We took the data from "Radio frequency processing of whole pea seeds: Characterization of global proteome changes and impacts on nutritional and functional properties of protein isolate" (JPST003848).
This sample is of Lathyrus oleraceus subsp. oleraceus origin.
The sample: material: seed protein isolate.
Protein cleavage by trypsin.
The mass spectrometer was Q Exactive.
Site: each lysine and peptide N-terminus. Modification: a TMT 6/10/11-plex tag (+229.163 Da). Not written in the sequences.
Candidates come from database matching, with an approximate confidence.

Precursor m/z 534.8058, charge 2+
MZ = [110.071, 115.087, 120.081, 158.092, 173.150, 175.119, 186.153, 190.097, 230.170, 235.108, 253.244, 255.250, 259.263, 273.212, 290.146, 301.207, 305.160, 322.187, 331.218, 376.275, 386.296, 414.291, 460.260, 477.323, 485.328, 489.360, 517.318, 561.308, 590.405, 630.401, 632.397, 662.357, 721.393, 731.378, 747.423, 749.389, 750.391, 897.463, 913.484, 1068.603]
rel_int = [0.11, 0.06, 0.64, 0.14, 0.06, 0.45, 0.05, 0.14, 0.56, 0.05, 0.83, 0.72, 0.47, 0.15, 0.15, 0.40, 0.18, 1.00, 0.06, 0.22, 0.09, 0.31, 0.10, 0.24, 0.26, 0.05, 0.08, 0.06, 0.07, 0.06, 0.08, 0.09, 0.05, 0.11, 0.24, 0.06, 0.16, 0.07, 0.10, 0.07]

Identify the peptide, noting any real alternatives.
{"AIAFDFR": 0.99}

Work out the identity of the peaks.
120.081 = immonium F; 158.092 = y1-NH3; 175.119 = y1; 230.170 = cleaved tag; 273.212 = a1; 301.207 = b1; 305.160 = y2-NH3; 322.187 = y2; 386.296 = a2; 414.291 = b2; 485.328 = b3; 632.397 = b4; 747.423 = b5; 750.391 = y6-H2O; 1068.603 = precursor

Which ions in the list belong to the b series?
b1, b2, b3, b4 and b5.

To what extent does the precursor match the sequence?
Computed m/z 534.8056, giving +0.4 ppm error.

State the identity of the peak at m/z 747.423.
The signal at m/z 747.423 corresponds to b5, namely the first 5 residues (AIAFD), charge 1+.

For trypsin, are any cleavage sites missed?
The peptide contains none.